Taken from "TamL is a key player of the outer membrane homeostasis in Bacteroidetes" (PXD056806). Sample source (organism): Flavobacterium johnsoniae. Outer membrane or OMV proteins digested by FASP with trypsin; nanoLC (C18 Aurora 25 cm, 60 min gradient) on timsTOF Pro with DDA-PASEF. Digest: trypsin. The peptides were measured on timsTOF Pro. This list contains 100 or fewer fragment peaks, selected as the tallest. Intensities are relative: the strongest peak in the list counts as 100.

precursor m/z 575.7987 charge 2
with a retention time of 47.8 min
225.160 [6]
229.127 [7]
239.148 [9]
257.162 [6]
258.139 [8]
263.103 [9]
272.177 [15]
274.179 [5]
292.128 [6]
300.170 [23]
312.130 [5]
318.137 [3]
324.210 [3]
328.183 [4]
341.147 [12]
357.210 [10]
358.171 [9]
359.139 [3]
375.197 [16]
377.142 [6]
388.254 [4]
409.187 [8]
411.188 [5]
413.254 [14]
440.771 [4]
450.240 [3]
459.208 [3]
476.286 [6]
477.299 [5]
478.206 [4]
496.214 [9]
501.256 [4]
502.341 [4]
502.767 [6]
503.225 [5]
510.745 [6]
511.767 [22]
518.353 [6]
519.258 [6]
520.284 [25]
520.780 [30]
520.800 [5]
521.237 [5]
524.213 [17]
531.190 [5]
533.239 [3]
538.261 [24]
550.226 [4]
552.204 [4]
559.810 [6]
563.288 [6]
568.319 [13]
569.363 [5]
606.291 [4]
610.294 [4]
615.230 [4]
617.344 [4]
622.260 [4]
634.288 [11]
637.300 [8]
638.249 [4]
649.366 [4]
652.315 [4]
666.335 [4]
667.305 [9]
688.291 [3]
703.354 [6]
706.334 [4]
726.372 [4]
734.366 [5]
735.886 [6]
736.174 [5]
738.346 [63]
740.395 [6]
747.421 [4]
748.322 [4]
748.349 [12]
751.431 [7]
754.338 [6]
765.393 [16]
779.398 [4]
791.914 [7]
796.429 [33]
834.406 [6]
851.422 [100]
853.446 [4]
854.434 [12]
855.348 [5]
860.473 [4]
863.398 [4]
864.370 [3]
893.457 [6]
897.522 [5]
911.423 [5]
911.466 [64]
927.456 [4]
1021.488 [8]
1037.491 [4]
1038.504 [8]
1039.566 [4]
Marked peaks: a2 at 272.177 | b2 at 300.170 | y3-NH3 at 358.171 | y3 at 375.197 | b3 at 413.254 | y8-NH3++ at 510.745 | y8++ at 519.258 | y4-NH3 at 521.237 | y4 at 538.261 | y5 at 667.305 | y6 at 738.346 | y7-NH3 at 834.406 | y7 at 851.422 | y8 at 1037.491
Candidates:
1. IWIAEYNNK: 99%
Modifications: none; Formula: C54H79N13O15; Theoretical neutral mass: 1149.5819 Da; Error: +0.9 ppm; Share of listed intensity explained: 32%; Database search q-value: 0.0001; Protein: GCN5-related N-acetyltransferase (Fjoh_2015, A5FIB9); Protein positions: 202-210; Taxon: Flavobacterium johnsoniae